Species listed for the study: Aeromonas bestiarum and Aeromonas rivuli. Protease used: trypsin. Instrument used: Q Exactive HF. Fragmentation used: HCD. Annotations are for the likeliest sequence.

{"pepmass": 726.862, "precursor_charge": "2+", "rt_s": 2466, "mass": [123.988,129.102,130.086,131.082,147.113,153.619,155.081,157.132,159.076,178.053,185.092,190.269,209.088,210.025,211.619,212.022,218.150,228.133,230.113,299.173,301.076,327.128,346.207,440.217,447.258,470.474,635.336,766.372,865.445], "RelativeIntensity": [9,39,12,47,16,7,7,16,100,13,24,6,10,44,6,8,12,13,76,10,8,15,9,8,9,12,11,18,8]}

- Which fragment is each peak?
  y1 147.113
y2 218.150
y4 346.207
y5 447.258
y7 635.336
y8 766.372
y9 865.445
b2 159.076
b3 230.113
y1-H2O 129.102
y1-NH3 130.086
b5-NH3 440.217
a2 131.082
internal-LN 228.133
internal-ALN 299.173

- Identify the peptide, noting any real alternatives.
  SAALNMVMTSTGAAK
How sure: 0.99